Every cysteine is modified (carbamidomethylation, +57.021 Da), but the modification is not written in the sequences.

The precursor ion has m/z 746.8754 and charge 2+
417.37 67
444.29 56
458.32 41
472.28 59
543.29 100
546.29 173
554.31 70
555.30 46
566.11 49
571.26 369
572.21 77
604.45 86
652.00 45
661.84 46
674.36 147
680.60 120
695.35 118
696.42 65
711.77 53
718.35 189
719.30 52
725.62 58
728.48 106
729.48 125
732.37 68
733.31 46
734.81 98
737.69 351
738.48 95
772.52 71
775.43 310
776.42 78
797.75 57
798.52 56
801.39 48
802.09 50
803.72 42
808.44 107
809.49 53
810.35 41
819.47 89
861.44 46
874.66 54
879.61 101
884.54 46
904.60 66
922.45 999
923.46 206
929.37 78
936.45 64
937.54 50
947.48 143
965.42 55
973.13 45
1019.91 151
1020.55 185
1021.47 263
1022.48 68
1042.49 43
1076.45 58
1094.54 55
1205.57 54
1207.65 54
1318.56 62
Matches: {"GLDWVFTQEELR": "very strong, 99%"}
Modified residues: none
Monoisotopic mass: 1491.7358 Da
Precursor mass error: +0.3 ppm
Bonds covered: 10 of 11
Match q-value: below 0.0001
Labelled peaks: 417.37 (y3+) | 546.29 (y4+) | 674.36 (y5+) | 775.43 (y6+) | 922.45 (y7+) | 1021.47 (y8+) | 1207.65 (y9+) | 604.45 (y9++) | 661.84 (y10++) | 472.28 (b4+) | 571.26 (b5+) | 718.35 (b6+) | 819.47 (b7+) | 947.48 (b8+) | 1076.45 (b9+) | 1205.57 (b10+) | 1318.56 (b11+) | 801.39 (b7-H2O+) | 929.37 (b8-H2O+) | 444.29 (a4+) | 543.29 (a5+) | 737.69 (p-H2O++) | 572.21 (b5+ M+1) | 719.30 (b6+ M+1) | 776.42 (y6+ M+1) | 923.46 (y7+ M+1) | 1022.48 (y8+ M+1)

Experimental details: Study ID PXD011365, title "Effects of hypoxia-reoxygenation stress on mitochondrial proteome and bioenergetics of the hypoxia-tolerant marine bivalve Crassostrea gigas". The origin of the sample is Magallana gigas. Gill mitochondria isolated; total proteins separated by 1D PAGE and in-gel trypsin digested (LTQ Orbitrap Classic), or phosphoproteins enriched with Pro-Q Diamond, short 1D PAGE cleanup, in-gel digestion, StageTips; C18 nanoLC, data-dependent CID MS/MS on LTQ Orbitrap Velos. Recorded for this sample: material: gill mitochondria; extract: phosphoprotein-enriched mitochondrial proteins. Digested with trypsin. The fragments were produced by CID. The fragment scans are low resolution (about ±0.5 m/z).